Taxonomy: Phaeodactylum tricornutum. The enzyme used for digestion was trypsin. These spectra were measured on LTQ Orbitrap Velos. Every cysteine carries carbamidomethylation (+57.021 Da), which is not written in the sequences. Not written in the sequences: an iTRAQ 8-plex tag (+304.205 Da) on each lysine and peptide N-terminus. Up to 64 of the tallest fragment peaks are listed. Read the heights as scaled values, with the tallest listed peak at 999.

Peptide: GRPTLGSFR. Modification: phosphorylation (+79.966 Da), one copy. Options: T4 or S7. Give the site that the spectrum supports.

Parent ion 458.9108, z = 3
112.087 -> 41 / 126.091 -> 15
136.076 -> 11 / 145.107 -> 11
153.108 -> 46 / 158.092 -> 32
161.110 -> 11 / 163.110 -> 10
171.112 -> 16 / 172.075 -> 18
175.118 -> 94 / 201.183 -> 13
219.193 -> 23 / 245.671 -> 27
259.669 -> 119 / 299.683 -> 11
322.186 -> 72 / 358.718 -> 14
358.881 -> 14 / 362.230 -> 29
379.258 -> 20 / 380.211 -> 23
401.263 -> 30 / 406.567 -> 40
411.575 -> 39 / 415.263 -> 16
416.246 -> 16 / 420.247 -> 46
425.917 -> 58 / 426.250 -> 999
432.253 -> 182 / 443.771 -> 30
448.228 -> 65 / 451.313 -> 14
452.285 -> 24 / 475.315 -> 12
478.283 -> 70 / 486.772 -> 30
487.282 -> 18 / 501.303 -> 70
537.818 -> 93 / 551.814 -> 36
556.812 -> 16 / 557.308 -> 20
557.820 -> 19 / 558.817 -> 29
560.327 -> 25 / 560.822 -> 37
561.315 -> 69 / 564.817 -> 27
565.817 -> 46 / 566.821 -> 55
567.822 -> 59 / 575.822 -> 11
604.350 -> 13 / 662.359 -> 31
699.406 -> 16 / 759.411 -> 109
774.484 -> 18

The modified residue is S7: GRPTLGS[Phospho]FR. What is seen for b4 2+ at 358.718, b5 2+ at 415.263 and b6 2+ at 443.771 fits S7 and does not fit T4.

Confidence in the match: near certain, 99%
Fragment ions: 112.09 = imm(R-NH3); 158.09 = y1-NH3; 171.11 = int LG; 175.12 = y1; 259.67 = b2 2+; 299.68 = b3-NH3 2+; 322.19 = y2; 358.72 = b4 2+; 362.23 = b1; 380.21 = y7-H3PO4 2+; 415.26 = b5 2+; 426.25 = precursor-H3PO4 3+; 443.77 = b6 2+; 448.23 = y4-H3PO4; 478.28 = b7-H3PO4 2+; 501.30 = b2-NH3; 551.81 = b8-H3PO4 2+; 561.32 = y5-H3PO4; 662.36 = y6-H3PO4; 699.41 = b4-NH3; 759.41 = y7-H3PO4